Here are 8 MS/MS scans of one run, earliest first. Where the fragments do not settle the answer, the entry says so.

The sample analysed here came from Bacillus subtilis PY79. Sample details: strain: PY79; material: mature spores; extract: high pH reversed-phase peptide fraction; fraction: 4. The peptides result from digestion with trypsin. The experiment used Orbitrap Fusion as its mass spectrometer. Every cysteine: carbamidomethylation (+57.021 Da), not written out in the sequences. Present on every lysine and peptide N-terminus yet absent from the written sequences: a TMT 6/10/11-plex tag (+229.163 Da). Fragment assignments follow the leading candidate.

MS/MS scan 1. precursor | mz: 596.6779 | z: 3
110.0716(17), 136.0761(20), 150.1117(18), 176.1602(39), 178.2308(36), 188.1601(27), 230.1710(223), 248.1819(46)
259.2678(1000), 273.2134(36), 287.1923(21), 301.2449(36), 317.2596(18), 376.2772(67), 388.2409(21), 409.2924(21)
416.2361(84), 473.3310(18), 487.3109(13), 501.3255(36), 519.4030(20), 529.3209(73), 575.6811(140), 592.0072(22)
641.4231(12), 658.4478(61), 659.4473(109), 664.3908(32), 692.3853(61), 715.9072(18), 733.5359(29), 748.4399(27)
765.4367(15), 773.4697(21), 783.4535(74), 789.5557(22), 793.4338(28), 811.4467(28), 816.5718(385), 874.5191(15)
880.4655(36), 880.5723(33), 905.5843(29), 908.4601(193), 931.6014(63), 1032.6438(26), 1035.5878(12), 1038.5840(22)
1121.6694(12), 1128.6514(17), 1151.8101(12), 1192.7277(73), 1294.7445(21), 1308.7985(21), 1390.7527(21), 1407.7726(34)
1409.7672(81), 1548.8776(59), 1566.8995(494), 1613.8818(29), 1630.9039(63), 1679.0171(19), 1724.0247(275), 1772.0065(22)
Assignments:
* 376.28 = y1
* 733.54 = y2
* 880.57 = y3
* 287.19 = b1
* 416.24 = b2
* 529.32 = b3
* 692.39 = b4
* 793.43 = b5
* 908.46 = b6
* 816.57 = y3-CH4SO
* 931.60 = y4-CH4SO
* 1032.64 = y5-CH4SO
* 1308.80 = y7-CH4SO
* 388.24 = a2
* 501.33 = a3
* 664.39 = a4
* 765.44 = a5
* 880.47 = a6
* 136.08 = Imm-Y
* 230.17 = intact tag
Likeliest peptide: GELYTN[Deamidated]M[Oxidation]KK 0.90
Monoisotopic mass: 1787.0108 Da
Species: Bacillus subtilis
Neutral mass: 1787.012 Da
Order taken from the database: none

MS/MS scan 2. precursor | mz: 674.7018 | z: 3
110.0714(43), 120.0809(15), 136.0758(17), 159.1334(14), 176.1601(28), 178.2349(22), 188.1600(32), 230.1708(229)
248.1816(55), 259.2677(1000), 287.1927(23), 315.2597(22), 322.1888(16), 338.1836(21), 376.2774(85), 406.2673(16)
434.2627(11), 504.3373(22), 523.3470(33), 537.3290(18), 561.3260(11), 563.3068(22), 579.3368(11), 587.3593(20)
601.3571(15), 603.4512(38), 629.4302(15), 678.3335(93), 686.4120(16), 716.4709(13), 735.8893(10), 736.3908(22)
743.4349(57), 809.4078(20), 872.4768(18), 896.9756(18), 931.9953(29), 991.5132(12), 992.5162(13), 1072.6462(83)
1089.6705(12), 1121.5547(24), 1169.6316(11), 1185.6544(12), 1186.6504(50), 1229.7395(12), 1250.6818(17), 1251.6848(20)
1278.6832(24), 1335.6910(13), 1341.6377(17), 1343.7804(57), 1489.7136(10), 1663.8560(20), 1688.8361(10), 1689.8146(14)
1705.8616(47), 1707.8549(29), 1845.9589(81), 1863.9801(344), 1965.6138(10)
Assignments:
* 376.28 = y1
* 523.35 = y2
* 686.41 = y3
* 743.43 = y4
* 872.48 = y5
* 1229.74 = y6
* 1343.78 = y7
* 287.19 = b1
* 434.26 = b2
* 563.31 = b3
* 678.33 = b4
* 1278.68 = b7
* 1335.69 = b8
* 406.27 = a2
* 1250.68 = a7
* 120.08 = Imm-F
* 136.08 = Imm-Y
* 230.17 = intact tag
* 1251.68 = a7+i
Likeliest peptide: GFEDNKEGYFK isolated at M+1 0.99
Monoisotopic mass: 2020.0874 Da
Species: Bacillus subtilis
Neutral mass: 2021.084 Da (M+1 peak)
Order taken from the database: none

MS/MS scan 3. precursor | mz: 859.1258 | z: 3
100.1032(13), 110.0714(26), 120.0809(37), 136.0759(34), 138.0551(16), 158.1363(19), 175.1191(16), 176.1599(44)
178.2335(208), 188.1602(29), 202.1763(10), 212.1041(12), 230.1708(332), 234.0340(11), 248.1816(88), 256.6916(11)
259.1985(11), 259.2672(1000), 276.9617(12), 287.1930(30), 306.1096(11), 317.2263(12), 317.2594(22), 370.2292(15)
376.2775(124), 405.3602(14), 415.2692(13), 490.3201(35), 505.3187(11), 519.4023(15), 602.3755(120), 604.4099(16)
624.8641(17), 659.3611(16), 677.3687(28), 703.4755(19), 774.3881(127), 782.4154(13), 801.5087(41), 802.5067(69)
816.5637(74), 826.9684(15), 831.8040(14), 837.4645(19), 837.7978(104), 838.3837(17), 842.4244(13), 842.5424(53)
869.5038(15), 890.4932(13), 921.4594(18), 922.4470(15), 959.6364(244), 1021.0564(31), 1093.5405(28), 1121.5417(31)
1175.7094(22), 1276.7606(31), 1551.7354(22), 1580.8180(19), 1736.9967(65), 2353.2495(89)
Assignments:
* 376.28 = y1
* 505.32 = y2
* 602.38 = y3
* 959.64 = y4
* 1175.71 = y6
* 1276.76 = y7
* 1737.00 = y11
* 287.19 = b1
* 838.38 = b6
* 370.23 = b2-CH4SO
* 659.36 = b5-CH4SO
* 774.39 = b6-CH4SO
* 921.46 = b7-CH4SO
* 1121.54 = b9-CH4SO
* 1551.74 = b13-CH4SO
* 259.20 = a1
* 837.46 = prec-CH4SO³⁺
* 120.08 = Imm-F
* 230.17 = intact tag
* 837.80 = prec-CH4SO³⁺+i
Likeliest peptide: GM[Oxidation]TTSDFAEITTDKPEK isolated at M+1 0.99
Monoisotopic mass: 2573.3503 Da
Species: Bacillus subtilis
Neutral mass: 2574.356 Da (M+1 peak)
Order taken from the database: M2-D6, F7-I10, T12-D13

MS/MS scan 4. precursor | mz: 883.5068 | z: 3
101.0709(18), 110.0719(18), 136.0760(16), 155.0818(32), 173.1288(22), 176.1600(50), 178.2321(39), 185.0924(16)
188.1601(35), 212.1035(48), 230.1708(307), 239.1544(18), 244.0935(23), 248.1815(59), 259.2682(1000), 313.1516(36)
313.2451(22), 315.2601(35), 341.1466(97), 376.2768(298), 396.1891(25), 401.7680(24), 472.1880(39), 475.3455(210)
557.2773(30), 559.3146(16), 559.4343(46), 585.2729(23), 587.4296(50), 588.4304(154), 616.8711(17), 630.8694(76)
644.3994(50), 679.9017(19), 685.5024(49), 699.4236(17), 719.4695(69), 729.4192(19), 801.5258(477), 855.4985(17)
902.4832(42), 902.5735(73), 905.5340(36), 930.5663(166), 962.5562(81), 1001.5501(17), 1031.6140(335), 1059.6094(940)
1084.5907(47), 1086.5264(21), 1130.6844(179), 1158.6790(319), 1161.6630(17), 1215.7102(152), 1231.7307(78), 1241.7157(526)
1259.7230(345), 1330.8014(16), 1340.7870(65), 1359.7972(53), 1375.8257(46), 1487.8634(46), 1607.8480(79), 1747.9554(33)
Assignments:
* 376.28 = y1
* 475.35 = y2
* 588.43 = y3
* 719.47 = y4
* 905.53 = y6
* 962.56 = y7
* 587.43 = b1
* 801.53 = b3
* 930.57 = b4
* 1059.61 = b5
* 1158.68 = b6
* 1259.72 = b7
* 679.90 = b8²⁺
* 1241.72 = b7-H2O
* 1340.79 = b8-H2O
* 559.43 = a1
* 902.57 = a4
* 1031.61 = a5
* 1130.68 = a6
* 1231.73 = a7
* 155.08 = internal PG
* 212.10 = internal PGG
* 244.09 = internal GGE
* 313.15 = internal TPGG
* 341.15 = internal PGGE
* 472.19 = internal PGGEM
* 585.27 = internal PGGEML
* 101.07 = Imm-Q
* 230.17 = intact tag
Likeliest peptide: KVDEEVTVQTPGGEMLVK isolated at M+2 0.98
Monoisotopic mass: 2645.4918 Da
Species: Bacillus subtilis
Neutral mass: 2647.499 Da (M+2 peak)
Order taken from the database: V2-D3, Q9-P11, G13-E14

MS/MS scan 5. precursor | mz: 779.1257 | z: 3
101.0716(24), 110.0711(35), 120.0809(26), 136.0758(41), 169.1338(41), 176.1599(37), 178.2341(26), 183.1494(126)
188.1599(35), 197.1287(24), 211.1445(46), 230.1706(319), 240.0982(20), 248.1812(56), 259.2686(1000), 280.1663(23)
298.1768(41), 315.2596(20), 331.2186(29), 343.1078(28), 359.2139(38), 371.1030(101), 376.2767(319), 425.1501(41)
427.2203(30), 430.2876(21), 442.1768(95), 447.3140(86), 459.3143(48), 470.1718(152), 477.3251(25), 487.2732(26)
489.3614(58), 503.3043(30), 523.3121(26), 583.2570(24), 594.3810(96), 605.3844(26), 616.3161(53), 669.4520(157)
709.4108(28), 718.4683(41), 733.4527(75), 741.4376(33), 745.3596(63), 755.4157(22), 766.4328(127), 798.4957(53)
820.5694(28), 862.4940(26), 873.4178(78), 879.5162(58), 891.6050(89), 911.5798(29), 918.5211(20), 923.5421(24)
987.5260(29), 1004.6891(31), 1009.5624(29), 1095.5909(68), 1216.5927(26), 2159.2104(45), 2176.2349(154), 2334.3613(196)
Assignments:
* 376.28 = y1
* 820.57 = y3
* 891.61 = y4
* 1004.69 = y5
* 359.21 = b1
* 487.27 = b2
* 616.32 = b3
* 745.36 = b4
* 873.42 = b5
* 1216.59 = b8
* 331.22 = a1
* 101.07 = Imm-Q
* 230.17 = intact tag
Likeliest peptide: EQEEQLTELIASKK isolated at M+2 0.99
Monoisotopic mass: 2332.3458 Da
Species: Bacillus subtilis
Neutral mass: 2334.355 Da (M+2 peak)
Order taken from the database: L6-E8, S12-K13

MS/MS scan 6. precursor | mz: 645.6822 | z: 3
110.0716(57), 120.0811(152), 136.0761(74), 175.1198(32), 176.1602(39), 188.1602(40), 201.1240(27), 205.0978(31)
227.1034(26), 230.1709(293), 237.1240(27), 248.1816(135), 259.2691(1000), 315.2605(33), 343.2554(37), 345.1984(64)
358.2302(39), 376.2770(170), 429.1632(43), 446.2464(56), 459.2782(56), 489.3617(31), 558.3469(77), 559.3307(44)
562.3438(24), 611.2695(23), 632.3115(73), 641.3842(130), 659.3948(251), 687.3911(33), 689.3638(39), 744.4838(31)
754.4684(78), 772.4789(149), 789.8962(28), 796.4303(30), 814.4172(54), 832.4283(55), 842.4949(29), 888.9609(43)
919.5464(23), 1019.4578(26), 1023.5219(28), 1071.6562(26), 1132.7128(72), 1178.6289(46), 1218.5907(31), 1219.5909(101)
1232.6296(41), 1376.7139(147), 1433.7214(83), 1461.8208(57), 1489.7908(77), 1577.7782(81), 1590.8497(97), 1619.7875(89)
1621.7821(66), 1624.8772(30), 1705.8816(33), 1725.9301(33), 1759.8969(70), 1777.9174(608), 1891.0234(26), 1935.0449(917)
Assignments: no ion series assigned
Likeliest peptide: unknown
Neutral mass: 1934.025 Da

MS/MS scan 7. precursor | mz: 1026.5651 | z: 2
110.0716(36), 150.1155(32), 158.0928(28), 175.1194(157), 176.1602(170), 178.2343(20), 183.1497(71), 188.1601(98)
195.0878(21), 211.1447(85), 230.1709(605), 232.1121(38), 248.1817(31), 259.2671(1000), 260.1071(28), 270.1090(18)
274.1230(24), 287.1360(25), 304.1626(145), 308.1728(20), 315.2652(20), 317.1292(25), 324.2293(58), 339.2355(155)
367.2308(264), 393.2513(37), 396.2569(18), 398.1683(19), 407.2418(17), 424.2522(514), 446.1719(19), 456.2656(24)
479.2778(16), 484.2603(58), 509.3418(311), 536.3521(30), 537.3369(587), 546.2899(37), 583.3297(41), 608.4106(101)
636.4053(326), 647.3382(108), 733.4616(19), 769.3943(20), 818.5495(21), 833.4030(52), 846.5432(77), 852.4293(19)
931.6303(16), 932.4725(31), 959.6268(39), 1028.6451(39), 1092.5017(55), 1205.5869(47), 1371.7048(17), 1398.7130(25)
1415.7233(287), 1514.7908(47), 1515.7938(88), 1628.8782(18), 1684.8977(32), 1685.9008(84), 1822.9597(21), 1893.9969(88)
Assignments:
* 175.12 = y1
* 304.16 = y2
* 546.29 = y4
* 647.34 = y5
* 833.40 = y7
* 932.47 = y8
* 1092.50 = y9
* 1205.59 = y10
* 1415.72 = y12
* 1514.79 = y13
* 1684.90 = y15
* 367.23 = b1
* 424.25 = b2
* 537.34 = b3
* 636.41 = b4
* 733.46 = b5
* 846.54 = b6
* 959.63 = b7
* 158.09 = y1-NH3
* 287.14 = y2-NH3
* 339.24 = a1
* 396.26 = a2
* 509.34 = a3
* 608.41 = a4
* 818.55 = a6
* 931.63 = a7
* 183.15 = internal PI-CO
* 211.14 = internal PI
* 232.11 = internal CV-CO
* 260.11 = internal CV
* 274.12 = internal IC
* 317.13 = internal CVG
* 324.23 = internal PII
* 446.17 = internal CVGE
* 484.26 = internal PIIC
* 583.33 = internal PIICV
* 110.07 = Imm-H
* 230.17 = intact tag
* 1515.79 = y13+i
* 1685.90 = y15+i
Likeliest peptide: HGIVPIICVGETLEER isolated at M+1 0.99
Monoisotopic mass: 2050.1084 Da
Species: Bacillus subtilis
Neutral mass: 2051.116 Da (M+1 peak)
Order taken from the database: G10-E11, L13-E14

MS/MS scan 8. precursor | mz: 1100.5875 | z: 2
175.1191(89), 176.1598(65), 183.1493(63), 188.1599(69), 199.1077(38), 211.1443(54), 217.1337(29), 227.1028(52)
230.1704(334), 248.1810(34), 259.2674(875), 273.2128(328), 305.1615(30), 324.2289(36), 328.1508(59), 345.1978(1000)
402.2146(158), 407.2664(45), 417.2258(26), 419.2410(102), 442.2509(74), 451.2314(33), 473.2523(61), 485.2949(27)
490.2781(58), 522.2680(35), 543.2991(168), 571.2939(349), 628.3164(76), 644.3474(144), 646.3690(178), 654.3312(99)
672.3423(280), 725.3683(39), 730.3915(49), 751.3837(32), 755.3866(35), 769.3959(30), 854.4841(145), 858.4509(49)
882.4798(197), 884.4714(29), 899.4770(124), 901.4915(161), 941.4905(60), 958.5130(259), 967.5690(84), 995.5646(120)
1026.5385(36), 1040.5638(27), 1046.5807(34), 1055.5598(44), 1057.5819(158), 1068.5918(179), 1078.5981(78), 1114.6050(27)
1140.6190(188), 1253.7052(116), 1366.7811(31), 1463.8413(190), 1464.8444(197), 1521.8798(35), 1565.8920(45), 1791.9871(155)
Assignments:
* 175.12 = y1
* 419.24 = y3
* 490.28 = y4
* 646.37 = y6
* 901.49 = y9
* 958.51 = y10
* 1057.58 = y11
* 345.20 = b1
* 442.25 = b2
* 571.29 = b3
* 672.34 = b4
* 769.40 = b5
* 882.48 = b6
* 995.56 = b7
* 305.16 = y2-NH3
* 402.21 = y3-NH3
* 473.25 = y4-NH3
* 730.39 = y7-NH3
* 884.47 = y9-NH3
* 941.49 = y10-NH3
* 1040.56 = y11-NH3
* 1140.62 = y12-CH4SO
* 1253.71 = y13-CH4SO
* 1366.78 = y14-CH4SO
* 1463.84 = y15-CH4SO
* 654.33 = b4-H2O
* 751.38 = b5-H2O
* 1078.60 = b8-CH4SO
* 543.30 = a3
* 644.35 = a4
* 854.48 = a6
* 967.57 = a7
* 183.15 = internal PI-CO
* 199.11 = internal TP
* 211.14 = internal PI
* 227.10 = internal PE
* 324.23 = internal PII
* 328.15 = internal PET
* 230.17 = intact tag
* 1464.84 = y15-CH4SO+i
Likeliest peptide: DPETPIIM[Oxidation]VGPGTGVAPFR isolated at M+1 0.99
Monoisotopic mass: 2198.1608 Da
Neutral mass: 2199.160 Da (M+1 peak)
Order taken from the database: P11-T13, G14-V15, P17-F18